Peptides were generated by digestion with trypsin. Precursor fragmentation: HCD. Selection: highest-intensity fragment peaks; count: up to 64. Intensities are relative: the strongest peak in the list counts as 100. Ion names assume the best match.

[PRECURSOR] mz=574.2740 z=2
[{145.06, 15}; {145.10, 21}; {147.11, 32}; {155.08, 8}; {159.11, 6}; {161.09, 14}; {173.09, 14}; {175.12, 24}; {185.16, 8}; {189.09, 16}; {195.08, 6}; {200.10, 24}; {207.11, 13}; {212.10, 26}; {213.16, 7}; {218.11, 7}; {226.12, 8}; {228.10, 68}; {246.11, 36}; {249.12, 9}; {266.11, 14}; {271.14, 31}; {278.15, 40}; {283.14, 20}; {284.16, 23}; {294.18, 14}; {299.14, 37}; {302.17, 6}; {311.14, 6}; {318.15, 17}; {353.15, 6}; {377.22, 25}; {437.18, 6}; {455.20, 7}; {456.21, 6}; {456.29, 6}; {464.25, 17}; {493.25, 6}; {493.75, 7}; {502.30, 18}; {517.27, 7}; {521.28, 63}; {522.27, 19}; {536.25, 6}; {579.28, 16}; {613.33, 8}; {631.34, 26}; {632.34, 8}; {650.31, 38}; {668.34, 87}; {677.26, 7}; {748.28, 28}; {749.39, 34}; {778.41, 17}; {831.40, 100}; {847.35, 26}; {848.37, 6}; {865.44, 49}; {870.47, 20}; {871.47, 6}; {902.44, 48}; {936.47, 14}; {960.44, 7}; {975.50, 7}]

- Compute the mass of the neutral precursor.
  The value is 1146.533 Da, the product of (m/z − 1.00728) and 2.

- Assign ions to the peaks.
  147.11 -> y1; 278.15 -> y2; 377.22 -> y3; 464.25 -> y4; 521.28 -> y5; 668.34 -> y6; 831.40 -> y7; 902.44 -> y8; 145.06 -> b2; 246.11 -> b3; 493.25 -> y9-H2O++; 228.10 -> b3-H2O; 299.14 -> b4-H2O; 218.11 -> a3; 145.10 -> internal TA-CO; 155.08 -> internal TA-H2O; 173.09 -> internal TA; 283.14 -> internal YF-CO; 311.14 -> internal YF; 318.15 -> internal SVM; 493.75 -> y9-H2O++ isotope

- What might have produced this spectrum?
  SGTAYFGSVMK
Reliability: confident
Competing matches: -

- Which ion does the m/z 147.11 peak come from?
  m/z 147.11 corresponds to y1, i.e. the last residue (K), charge 1+.

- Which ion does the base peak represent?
  The peak at m/z 831.40 is assigned to y7, which represents the last 7 residues (YFGSVMK), charge 1+.

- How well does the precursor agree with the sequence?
  The m/z calculates to 574.2762, so the error is -3.9 ppm.